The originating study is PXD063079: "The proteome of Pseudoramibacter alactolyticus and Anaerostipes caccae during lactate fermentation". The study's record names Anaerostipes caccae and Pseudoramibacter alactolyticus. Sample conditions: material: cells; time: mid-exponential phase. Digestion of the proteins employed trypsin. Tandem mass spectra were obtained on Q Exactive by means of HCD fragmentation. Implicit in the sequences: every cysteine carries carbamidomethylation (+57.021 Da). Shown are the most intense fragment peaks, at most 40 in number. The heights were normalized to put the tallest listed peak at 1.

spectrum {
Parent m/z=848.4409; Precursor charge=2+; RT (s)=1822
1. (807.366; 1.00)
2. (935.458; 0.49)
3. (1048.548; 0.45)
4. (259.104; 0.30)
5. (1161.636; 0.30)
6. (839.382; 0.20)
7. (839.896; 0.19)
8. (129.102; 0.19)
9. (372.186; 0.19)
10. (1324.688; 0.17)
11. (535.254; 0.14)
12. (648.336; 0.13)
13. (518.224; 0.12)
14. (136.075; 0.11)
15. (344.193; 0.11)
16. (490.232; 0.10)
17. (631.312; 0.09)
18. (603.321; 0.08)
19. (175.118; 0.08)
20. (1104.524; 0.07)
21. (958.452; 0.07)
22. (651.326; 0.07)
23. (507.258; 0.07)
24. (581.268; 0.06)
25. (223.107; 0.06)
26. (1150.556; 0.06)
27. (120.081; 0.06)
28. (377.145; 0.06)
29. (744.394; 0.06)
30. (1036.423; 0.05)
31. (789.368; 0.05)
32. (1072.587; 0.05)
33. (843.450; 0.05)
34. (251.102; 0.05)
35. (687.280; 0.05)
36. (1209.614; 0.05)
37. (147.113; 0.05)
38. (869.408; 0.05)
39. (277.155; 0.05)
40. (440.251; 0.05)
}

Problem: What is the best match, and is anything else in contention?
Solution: SGNLYLLKPESSMTR
Probability correct: 99%
Close rivals: none

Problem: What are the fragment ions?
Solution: immonium Y 136.075 | y1 175.118 | b3 259.104 | internal LY 277.155 | a4 344.193 | b4 372.186 | a5 507.258 | b5-NH3 518.224 | b5 535.254 | y5 581.268 | b6-NH3 631.312 | b6 648.336 | b7-NH3 744.394 | y7-H2O 789.368 | y7 807.366 | y8 935.458 | y9 1048.548 | y10 1161.636 | y11 1324.688

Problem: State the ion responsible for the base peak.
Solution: The ion y7 gives the peak at m/z 807.366; it corresponds to the last 7 residues (PESSMTR), charge 1+.

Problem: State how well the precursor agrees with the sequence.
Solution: The m/z should be 848.4404 in theory, so the error is +0.6 ppm.

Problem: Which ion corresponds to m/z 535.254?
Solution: Identity of m/z 535.254: b5 - the first 5 residues (SGNLY), charge 1+.